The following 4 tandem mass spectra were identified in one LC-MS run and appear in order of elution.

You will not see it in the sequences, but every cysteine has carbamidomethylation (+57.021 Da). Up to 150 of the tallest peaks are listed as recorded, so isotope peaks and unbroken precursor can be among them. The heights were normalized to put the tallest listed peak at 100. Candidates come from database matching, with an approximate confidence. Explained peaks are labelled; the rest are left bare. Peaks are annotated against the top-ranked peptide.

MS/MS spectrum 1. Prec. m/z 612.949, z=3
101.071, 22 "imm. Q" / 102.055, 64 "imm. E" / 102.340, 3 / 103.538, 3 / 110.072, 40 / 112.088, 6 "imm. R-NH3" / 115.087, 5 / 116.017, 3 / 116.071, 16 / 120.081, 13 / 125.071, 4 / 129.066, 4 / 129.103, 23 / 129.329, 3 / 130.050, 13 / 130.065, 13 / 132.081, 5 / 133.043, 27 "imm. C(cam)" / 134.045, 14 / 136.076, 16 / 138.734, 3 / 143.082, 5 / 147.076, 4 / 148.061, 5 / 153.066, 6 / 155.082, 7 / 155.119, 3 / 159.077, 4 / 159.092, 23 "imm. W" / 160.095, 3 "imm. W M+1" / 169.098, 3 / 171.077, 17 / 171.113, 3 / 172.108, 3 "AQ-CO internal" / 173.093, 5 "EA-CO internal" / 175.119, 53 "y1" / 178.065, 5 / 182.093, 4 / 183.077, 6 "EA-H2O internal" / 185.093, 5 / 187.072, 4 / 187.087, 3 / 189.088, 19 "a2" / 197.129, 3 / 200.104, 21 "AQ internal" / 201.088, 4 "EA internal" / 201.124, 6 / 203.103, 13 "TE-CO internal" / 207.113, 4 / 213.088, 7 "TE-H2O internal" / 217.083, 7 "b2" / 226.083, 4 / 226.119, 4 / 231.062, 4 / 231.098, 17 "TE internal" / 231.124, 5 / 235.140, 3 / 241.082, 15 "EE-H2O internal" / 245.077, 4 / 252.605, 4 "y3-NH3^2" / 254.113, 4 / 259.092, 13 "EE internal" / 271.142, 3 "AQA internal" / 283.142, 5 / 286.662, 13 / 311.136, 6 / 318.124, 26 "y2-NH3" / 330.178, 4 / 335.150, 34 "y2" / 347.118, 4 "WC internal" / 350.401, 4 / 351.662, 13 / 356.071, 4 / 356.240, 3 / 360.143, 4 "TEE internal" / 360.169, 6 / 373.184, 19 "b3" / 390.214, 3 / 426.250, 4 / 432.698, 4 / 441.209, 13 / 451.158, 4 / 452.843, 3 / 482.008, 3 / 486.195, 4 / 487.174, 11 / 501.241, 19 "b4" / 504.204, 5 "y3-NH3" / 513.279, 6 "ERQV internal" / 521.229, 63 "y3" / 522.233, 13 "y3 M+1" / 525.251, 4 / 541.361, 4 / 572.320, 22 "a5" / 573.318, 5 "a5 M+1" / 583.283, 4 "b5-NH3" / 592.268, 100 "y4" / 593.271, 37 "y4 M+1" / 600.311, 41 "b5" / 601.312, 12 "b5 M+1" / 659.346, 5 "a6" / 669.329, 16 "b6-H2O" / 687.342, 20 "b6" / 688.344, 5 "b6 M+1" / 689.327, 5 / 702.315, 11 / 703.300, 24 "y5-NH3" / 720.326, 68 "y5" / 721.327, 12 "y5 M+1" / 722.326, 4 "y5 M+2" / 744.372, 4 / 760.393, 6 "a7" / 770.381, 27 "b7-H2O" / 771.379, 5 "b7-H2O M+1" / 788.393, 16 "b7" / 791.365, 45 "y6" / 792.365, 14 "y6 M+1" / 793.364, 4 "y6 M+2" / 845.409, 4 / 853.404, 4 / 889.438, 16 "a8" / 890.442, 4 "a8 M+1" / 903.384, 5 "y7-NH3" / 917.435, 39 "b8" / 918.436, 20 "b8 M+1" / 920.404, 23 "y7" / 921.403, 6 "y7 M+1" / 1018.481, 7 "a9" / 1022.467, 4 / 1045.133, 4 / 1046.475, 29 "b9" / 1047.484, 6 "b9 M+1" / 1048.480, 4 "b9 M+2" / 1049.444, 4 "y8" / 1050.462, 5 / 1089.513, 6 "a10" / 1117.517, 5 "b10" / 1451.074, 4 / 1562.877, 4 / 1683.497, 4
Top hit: SERQVSTEEAQAWCR
How sure: secure

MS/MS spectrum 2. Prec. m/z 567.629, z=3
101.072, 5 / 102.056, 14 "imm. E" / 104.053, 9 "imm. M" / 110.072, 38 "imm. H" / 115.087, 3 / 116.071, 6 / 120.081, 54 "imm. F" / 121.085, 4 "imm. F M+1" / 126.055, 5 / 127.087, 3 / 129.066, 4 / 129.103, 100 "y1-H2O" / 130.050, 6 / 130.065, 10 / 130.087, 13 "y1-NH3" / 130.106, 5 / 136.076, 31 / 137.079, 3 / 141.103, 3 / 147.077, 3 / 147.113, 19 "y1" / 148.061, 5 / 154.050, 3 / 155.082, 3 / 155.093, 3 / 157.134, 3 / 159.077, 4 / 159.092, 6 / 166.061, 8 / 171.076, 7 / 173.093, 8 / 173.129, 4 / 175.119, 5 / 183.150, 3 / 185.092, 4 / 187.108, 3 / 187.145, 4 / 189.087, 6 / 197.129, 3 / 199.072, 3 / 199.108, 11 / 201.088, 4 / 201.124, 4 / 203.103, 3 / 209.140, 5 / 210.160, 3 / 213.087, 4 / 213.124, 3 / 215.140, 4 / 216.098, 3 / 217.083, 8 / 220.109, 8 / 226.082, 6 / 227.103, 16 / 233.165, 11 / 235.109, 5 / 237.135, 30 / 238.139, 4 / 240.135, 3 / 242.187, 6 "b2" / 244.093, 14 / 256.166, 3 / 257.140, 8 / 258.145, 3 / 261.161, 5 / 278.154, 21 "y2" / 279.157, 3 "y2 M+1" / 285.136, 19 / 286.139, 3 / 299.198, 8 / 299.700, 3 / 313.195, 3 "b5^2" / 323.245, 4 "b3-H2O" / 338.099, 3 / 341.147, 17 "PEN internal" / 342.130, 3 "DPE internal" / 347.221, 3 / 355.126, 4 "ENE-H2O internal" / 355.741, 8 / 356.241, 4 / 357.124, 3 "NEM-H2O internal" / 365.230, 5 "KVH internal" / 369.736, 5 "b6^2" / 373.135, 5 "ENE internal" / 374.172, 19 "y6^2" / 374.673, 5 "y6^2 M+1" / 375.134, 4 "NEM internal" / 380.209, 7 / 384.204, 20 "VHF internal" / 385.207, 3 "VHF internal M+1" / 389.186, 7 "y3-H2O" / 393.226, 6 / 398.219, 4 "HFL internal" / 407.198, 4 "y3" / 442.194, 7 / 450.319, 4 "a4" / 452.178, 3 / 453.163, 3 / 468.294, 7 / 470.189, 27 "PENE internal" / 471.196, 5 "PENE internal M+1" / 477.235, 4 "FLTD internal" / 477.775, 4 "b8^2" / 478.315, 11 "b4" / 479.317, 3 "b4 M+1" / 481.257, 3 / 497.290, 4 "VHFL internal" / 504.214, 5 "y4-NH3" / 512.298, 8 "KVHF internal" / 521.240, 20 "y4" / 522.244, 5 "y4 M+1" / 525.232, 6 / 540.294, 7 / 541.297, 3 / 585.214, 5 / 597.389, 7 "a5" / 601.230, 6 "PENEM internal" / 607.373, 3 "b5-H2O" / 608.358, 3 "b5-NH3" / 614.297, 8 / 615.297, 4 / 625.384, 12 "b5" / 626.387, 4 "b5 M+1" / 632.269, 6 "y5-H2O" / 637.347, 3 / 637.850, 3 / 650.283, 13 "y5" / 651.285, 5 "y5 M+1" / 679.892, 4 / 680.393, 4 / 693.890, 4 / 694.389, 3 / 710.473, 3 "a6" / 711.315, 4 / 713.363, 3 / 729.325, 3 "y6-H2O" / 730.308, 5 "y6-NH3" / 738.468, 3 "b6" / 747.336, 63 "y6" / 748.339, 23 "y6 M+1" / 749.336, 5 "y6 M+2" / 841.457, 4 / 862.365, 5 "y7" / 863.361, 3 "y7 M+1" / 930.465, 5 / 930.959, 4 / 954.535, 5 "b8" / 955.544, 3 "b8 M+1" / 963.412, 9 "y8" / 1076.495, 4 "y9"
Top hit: LKVHFLTDPENEMK
How sure: secure

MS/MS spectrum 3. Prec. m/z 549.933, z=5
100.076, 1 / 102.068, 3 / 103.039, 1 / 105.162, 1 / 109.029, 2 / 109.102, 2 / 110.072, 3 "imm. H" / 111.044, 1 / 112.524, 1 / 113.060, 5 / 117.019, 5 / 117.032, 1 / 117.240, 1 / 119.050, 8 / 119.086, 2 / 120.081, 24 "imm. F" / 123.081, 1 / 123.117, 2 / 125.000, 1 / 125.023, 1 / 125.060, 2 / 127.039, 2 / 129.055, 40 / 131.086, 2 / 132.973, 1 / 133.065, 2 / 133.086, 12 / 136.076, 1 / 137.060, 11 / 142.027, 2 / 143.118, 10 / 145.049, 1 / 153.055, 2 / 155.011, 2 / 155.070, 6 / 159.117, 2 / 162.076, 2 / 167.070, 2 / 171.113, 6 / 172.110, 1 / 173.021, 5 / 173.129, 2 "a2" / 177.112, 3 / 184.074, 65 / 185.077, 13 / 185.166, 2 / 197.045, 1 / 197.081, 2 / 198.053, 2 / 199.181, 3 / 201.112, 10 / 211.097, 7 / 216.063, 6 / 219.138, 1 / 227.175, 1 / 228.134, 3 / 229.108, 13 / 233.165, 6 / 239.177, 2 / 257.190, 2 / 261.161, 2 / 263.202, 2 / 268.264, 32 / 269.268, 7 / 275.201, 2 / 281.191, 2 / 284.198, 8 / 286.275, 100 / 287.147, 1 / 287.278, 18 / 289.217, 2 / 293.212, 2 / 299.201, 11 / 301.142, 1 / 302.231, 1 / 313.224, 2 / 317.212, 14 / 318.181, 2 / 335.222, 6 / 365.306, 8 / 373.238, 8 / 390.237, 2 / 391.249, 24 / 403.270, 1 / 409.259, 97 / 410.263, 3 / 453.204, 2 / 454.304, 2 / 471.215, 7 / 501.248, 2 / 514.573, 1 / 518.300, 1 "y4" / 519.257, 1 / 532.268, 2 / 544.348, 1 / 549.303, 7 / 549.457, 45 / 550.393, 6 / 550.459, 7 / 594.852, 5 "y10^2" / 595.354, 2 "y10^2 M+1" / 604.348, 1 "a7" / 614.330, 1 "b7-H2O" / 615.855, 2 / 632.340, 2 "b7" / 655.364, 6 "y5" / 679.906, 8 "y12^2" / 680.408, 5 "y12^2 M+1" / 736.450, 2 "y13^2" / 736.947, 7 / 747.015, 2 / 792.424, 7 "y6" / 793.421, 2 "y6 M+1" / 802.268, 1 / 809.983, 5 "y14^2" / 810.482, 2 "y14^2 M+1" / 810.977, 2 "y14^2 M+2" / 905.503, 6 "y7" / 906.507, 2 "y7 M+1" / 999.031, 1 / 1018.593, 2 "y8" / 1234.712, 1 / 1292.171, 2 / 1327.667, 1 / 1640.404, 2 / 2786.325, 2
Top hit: LSGIGGFVLGLIFLGLGLIIHHRSQK
How sure: probable

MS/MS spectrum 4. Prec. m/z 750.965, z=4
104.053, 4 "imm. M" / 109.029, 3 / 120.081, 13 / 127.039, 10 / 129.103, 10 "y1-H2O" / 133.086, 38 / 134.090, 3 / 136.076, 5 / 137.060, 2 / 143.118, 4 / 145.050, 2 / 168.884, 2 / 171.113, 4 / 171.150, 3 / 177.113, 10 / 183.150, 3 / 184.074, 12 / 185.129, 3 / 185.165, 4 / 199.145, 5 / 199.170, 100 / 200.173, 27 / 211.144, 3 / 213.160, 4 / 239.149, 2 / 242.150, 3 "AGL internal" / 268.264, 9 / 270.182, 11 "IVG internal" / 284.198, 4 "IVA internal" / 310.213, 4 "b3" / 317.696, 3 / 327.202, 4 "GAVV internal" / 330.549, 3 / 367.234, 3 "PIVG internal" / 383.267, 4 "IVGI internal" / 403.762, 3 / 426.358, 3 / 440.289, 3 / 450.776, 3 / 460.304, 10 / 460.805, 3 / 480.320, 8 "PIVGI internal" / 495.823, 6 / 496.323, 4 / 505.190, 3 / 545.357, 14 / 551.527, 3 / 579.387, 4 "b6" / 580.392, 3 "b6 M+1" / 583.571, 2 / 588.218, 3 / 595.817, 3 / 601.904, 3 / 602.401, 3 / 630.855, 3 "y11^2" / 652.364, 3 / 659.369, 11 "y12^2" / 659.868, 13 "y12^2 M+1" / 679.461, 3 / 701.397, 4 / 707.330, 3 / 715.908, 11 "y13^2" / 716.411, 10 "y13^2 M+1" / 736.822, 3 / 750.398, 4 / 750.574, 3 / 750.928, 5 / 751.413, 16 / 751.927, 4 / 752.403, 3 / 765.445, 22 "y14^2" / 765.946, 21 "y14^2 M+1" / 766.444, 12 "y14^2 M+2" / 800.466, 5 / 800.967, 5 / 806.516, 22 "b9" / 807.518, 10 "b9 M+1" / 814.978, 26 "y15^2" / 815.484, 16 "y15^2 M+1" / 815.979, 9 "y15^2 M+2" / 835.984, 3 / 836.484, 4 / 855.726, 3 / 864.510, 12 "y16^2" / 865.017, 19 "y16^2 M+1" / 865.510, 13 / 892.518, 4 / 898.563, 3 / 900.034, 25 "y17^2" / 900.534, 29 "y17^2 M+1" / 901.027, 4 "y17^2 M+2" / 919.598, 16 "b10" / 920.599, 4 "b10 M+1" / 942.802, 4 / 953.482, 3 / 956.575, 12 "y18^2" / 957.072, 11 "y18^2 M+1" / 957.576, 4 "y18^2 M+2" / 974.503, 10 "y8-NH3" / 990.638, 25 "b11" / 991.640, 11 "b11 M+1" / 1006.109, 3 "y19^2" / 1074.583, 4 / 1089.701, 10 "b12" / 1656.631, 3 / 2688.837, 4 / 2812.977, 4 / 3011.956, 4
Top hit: VPIVGIVAGLAVLAVVVIGAVVAAVMCRRK
How sure: probable

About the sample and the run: Taxon: Homo sapiens. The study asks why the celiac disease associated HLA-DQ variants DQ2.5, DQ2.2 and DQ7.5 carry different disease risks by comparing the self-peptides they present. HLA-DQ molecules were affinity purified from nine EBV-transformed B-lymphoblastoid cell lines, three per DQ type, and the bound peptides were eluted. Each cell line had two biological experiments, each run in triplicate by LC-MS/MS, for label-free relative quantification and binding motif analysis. HLA-DQ was affinity purified with anti-DQ antibody SPV-L3, and peptides were acid eluted and desalted on C18 tips. Analysis used nano-LC on a PepMap C18 15 cm column with a 45 min gradient, Q Exactive data-dependent MS/MS, and MaxQuant label-free quantification. Sample conditions: strain: EBV-transformed B-lymphoblastoid cell line; material: cells; medium: RPMI with 10% fetal calf serum; extract: HLA-DQ bound peptides, anti-DQ affinity purification and acid elution; method: nano-LC C18, Q Exactive data-dependent acquisition, positive mode. Ion dissociation was performed by HCD.